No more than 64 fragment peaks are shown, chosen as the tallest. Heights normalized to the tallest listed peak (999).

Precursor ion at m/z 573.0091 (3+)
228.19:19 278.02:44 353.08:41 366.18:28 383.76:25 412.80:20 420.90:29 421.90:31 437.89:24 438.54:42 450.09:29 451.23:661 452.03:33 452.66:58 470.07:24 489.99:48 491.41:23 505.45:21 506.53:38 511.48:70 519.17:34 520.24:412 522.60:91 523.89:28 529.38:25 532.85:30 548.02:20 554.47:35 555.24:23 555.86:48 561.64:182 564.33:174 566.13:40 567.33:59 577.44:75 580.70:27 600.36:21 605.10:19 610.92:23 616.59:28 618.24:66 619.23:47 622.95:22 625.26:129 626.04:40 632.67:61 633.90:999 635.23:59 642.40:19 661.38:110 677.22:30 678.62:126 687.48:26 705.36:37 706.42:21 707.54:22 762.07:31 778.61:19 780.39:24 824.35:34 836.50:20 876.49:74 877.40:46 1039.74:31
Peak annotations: 451.23 y1 +K[TMTpro]; 564.33 y2 +L; 705.36 b4; 876.49 b6 +GN; 520.24 b7++ +Y; 633.90 b9++ +NL; 661.38 y3-NH3; 600.36 b3-H2O; 625.26 b9-H2O++ or b9-NH3++; 706.42 b4 13C; 877.40 b6 13C
Top candidate: [TMTpro]-LSISGNYNLK[TMTpro], probability 0.99
Molecular formula: C65[13C]14H131N15[15N]4O22; Backbone bonds with an ion: 5 of 9; Protein: Alpha-1-antitrypsin 1-4 (Serpina1d, Q00897); Taxon: Mus musculus; Measured neutral mass: 1716.005 Da; Order taken from the database: L1-S4, G5-N6

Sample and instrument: Sample source (organism): Mus musculus. Experimental condition: material: liver; mixed channels: liver from 8 mouse strains (129S1/SvImJ, A/J, C57BL/6J, CAST/EiJ, NOD/ShiLtJ, NZO/HlLtJ, PWK/PhJ, WSB/EiJ). Digestion: trypsin. How were the spectra acquired? On Orbitrap Eclipse, using CID. The fragment scans are low resolution (about ±0.5 m/z).